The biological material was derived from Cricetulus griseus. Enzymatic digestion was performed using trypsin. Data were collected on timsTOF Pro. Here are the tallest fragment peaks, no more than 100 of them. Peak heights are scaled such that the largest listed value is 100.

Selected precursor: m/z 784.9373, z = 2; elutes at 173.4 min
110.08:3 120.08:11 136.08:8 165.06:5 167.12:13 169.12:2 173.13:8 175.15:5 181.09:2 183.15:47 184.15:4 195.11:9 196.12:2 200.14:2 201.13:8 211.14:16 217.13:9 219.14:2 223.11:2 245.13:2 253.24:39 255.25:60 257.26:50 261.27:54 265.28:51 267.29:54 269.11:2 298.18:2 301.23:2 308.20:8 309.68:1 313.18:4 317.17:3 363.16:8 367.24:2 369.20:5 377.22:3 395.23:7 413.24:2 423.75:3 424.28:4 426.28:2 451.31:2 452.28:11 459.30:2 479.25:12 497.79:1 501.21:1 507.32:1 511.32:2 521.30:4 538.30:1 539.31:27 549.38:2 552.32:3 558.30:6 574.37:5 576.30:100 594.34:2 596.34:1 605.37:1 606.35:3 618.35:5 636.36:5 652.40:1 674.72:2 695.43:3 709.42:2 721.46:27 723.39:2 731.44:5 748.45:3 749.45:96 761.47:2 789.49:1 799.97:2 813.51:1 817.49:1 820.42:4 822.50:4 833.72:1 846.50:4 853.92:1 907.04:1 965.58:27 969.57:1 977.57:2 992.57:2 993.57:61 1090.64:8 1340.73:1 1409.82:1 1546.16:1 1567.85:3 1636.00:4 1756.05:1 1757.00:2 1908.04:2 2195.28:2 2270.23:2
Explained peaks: 120.08 [Imm-F], 136.08 [Imm-Y], 269.11 [y2], 298.18 [int SPI], 395.23 [int SPIP], 452.28 [b1], 479.25 [y4], 511.32 [a2], 521.30 [b2-H2O], 539.31 [b2], 552.32 [int PIPFP], 558.30 [y5-H2O], 576.30 [y5], 618.35 [b3-H2O], 636.36 [b3], 721.46 [a4], 731.44 [b4-H2O], 749.45 [b4], 820.42 [y7], 846.50 [b5], 965.58 [a6], 993.57 [b6]
Sequences that fit:
#1 [TMTpro]-FSPIPFPPLSY: 99%
Mods: a TMTpro tag on the N-terminus | Calculated monoisotopic mass: 1567.8611 Da | Explained intensity: 43% | Cleavage: one end was not made by the enzyme | Order not shown by the fragments: P8-L9, S10-Y11